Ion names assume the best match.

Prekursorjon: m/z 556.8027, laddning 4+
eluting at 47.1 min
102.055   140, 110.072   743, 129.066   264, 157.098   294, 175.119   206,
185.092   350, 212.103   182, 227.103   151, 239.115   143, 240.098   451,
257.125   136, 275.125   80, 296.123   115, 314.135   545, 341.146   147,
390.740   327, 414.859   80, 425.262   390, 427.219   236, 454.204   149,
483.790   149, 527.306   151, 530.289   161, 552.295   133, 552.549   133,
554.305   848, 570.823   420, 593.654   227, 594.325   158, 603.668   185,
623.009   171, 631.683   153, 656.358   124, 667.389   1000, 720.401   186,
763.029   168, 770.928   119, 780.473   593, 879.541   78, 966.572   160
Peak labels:
- 667.389: y5
- 554.305: y4
- 110.072: immonium H
- 780.473: y6
- 314.135: internal SPE
- 570.823: y10^2
- 425.262: y3
- 185.092: internal SP
- 390.740: y6^2
- 157.098: internal SP-CO
- 427.219: internal SPEL
- 175.119: y1
- 966.572: y8
- 227.103: internal PE
- 527.306: y9^2
- 483.790: y8^2
- 102.055: a1
- 552.549: p-NH3^4
- 296.123: internal SPE-H2O
- 879.541: y7
Likeliest peptide: [+42.0106]-SSQKSPELGKSSSVLLEHLR - 90%
Modifications: acetylation on the N-terminus
Chemical formula: C95H162N28O33
Precursor mass error: -1.9 ppm
Explained intensity: 67%
Neutral mass: 2223.182 Da
Order not shown by the fragments: S1-K10, H18-L19

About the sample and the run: The sample was sourced from Homo sapiens. Sample details: strain: U2OS; material: cells; extract: SUMO-modified peptides enriched; method: Q Exactive HF, fractionated; fraction: fraction 4. Protease for the digest: trypsin. Fragmentation was carried out by HCD.